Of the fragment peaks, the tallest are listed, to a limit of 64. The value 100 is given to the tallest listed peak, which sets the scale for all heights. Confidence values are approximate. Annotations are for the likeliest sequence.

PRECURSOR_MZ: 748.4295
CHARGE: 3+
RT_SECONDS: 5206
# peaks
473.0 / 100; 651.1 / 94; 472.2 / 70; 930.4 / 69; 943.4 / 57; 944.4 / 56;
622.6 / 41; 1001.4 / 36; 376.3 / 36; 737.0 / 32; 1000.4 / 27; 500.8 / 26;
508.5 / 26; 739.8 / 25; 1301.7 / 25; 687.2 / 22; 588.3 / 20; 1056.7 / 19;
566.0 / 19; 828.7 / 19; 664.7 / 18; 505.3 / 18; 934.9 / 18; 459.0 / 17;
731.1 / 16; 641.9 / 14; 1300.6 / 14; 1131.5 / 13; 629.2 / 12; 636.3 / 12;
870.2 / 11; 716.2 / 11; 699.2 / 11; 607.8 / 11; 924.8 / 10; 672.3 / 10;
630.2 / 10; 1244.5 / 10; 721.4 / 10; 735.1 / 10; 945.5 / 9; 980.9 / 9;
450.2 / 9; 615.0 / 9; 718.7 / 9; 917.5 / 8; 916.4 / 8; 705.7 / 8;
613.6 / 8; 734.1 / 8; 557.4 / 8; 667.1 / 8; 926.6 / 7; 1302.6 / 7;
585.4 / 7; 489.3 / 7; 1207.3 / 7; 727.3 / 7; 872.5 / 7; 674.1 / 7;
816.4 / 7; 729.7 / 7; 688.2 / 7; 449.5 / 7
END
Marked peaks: y1 +K[+229.1629] at 376.3, y2 +E at 505.3, y3 +M at 636.3, y6 +PPL at 943.4, y6^2+ at 472.2, y7 +G at 1000.4, y7^2+ at 500.8, y9^2+ +DL at 615.0, y10^2+ +V at 664.7, y11^2+ +L at 721.4, b5 at 629.2, b6 +S at 716.2, b8 +SL at 916.4, b9^2+ +V at 508.5, b10^2+ +D at 566.0, b11^2+ +L at 622.6, b12 +G at 1300.6, b12^2+ at 651.1, b16^2+ at 870.2, b17^2+ +E at 934.9, b12-18^2+ at 641.9, b3 or b8^2+ at 459.0
Top hit: [+229.1629]-SAAGLSSLVDLGPPLMEK[+229.1629]
P(correct): 99%
PTMs: a TMT 6/10/11-plex tag on the N-terminus and a TMT 6/10/11-plex tag on K18; Molecular formula: C94[13C]8H173N21[15N]2O30S; Calculated monoisotopic mass: 2242.2649 Da; Precursor error: +0.8 ppm; Cleavages seen: 11 of 17; Protein: Sickle tail protein homolog (KIAA1217, Q5T5P2); Residues: 526-543

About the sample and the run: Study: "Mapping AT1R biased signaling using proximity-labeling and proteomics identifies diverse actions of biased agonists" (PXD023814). This one is from Homo sapiens. Doxycycline-induced AT1R-APEX cells, biotin-phenol/H2O2 labeling, TCA precipitation, streptavidin enrichment, LysC/trypsin on-bead digestion, SL-TMT labeling and pooling, Sep-Pak C18; Orbitrap Fusion / Fusion Lumos LC-MS/MS. Sample details: material: cells (streptavidin-enriched proximity-labeled proteins); genotype: doxycycline-inducible AT1R-APEX overexpression; extract: biotin-streptavidin enrichment; method: TMT multiplexed labeling, Orbitrap. Peptides were generated by digestion with trypsin. These are CID spectra. Fragments were measured at unit resolution, so match them within 0.5 m/z.